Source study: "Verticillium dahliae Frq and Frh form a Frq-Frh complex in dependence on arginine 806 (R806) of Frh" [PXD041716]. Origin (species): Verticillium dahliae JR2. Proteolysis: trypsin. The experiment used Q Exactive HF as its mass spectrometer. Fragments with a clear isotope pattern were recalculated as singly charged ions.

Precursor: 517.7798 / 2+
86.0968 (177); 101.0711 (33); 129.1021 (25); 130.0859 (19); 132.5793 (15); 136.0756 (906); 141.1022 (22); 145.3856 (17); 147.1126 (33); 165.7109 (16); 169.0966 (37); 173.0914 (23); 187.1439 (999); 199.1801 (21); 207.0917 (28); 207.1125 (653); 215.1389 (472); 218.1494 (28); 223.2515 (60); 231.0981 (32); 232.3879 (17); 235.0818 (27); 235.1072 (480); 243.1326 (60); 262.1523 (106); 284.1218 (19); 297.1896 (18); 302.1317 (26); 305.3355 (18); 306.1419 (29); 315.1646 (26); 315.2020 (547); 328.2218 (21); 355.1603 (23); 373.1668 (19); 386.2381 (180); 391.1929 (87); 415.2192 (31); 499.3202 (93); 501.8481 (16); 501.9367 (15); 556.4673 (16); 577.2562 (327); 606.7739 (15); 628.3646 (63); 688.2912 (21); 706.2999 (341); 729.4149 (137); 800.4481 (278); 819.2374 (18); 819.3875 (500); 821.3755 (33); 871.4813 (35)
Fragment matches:
| m/z | ion |
|---|---|
| 86.0968 | Imm-L/I |
| 129.1021 | y1-H2O+ |
| 130.0859 | y1-NH3+ |
| 136.0756 | Imm-Y |
| 141.1022 | int. AP-CO |
| 147.1126 | y1+ |
| 169.0966 | int. AP |
| 173.0914 | int. AT |
| 207.1125 | a2+ |
| 215.1389 | int. EI-CO |
| 218.1494 | y2+ |
| 231.0981 | int. TE |
| 235.1072 | b2+ |
| 243.1326 | int. EI |
| 284.1218 | int. ATE-H2O |
| 297.1896 | y3-H2O+ |
| 302.1317 | int. ATE |
| 306.1419 | b3+ |
| 315.2020 | y3+ |
| 386.2381 | y4+ |
| 415.2192 | int. ATEI |
| 499.3202 | y5+ |
| 628.3646 | y6+ |
| 729.4149 | y7+ |
| 800.4481 | y8+ |
| 871.4813 | y9+ |
Top candidate: YAATEIAPAK, confident, 99%
Elemental formula: C47H75N11O15
Precursor error: +0.6 ppm
Matched intensity: 61%
Cleavages seen: 9 of 9
Neutral mass: 1033.545 Da
Stretches of unproven order: none